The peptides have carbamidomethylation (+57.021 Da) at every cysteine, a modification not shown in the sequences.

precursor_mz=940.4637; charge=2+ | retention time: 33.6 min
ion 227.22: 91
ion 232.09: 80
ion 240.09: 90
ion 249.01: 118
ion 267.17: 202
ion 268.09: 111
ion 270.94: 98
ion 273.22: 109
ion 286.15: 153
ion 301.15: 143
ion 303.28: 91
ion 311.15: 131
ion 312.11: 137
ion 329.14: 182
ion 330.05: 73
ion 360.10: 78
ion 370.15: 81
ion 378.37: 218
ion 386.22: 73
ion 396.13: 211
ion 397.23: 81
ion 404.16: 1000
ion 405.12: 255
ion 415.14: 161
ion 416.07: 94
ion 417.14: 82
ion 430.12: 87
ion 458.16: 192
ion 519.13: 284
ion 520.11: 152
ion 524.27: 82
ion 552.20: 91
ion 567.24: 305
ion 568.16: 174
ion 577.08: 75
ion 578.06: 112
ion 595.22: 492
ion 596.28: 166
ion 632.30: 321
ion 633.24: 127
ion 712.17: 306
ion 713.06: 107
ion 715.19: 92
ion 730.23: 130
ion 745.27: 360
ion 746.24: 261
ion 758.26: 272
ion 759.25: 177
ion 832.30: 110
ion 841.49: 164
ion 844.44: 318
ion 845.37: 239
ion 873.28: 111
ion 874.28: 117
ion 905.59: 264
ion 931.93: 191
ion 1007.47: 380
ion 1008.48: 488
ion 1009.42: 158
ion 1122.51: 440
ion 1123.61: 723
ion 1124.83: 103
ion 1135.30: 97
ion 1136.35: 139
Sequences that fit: {"AKEEHYDYVILDTAGR": "high"}
PTMs: none
Chemical formula: C83H126N22O28
Precursor error: +0.9 ppm
Bond coverage: 11 of 15
Protein's organism: Bacillus subtilis
Neutral mass: 1878.913 Da
Residues whose order the peaks leave open: A1-E3, T13-A14, G15-R16
Annotation: [(232.09, "y2"), (301.15, "a3"), (311.15, "b3-18"), (312.11, "b3-17"), (329.14, "b3"), (386.22, "y4-18"), (404.16, "y4"), (405.12, "y4 13C"), (430.12, "a4"), (458.16, "b4"), (519.13, "y5"), (567.24, "a5"), (577.08, "b5-18"), (595.22, "b5"), (596.28, "b5 13C"), (632.30, "y6"), (633.24, "y6 13C"), (712.17, "y12^2"), (745.27, "y7"), (758.26, "b6"), (844.44, "y8"), (873.28, "b7"), (1007.47, "y9"), (1122.51, "y10"), (1135.30, "b9")]

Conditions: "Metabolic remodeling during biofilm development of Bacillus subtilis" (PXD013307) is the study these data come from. The sample material stems from Bacillus subtilis subsp. subtilis NCIB 3610 = ATCC 6051 = DSM 10. Conditions of this sample: strain: NCIB 3610; material: pellicle biofilm cells; time: 32 h. Cleavage enzyme: trypsin. Fragment ions were generated by HCD. Fragment masses are of low resolution, good to about 0.5 m/z.